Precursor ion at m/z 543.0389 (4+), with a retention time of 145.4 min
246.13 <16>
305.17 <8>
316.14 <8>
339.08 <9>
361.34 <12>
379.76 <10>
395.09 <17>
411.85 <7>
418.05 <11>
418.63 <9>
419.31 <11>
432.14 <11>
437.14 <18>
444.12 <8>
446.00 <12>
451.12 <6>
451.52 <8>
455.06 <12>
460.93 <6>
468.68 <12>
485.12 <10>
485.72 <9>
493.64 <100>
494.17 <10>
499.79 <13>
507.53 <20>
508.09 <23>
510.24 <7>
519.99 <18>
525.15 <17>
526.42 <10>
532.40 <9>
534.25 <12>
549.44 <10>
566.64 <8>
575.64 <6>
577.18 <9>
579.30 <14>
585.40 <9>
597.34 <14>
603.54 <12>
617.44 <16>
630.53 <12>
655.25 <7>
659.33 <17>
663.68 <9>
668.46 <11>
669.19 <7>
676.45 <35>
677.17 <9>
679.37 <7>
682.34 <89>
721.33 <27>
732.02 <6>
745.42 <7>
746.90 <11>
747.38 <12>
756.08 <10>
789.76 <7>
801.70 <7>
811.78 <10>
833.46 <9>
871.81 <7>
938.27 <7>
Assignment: [TMTpro]-LMGDLGQLTFLEWDAR
Certainty: 0.99
Modifications: a TMTpro tag on the N-terminus; Calculated monoisotopic mass: 2168.1261 Da; Cleavages seen: 7 of 15; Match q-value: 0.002; Protein: NADH dehydrogenase [ubiquinone] 1 alpha subcomplex subunit 9, mitochondrial (Ndufa9, Q9DC69); Taxon: Mus musculus; Neutral mass: 2168.126 Da
Matched peaks:
| m/z | ion |
|---|---|
| 682.34 | b10-18^2 |
| 676.45 | y5 |
| 721.33 | b4 |
| 617.44 | b9^2 |
| 246.13 | y2 |
| 361.34 | y3 or b4^2 |
| 747.38 | b11^2 |
| 668.46 | y11^2 |
| 549.44 | b2 |
| 575.64 | y9^2 |

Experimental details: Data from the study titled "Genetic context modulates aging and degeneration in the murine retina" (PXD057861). This sample is of Mus musculus origin. Conditions of this sample: material: retina; mixed conditions: nine mouse strains at 4, 12 and 18 months, both sexes, plus pooled carrier channel. The digesting enzyme was trypsin. Setup: Orbitrap Eclipse, CID. Fragment masses are of low resolution, good to about 0.5 m/z.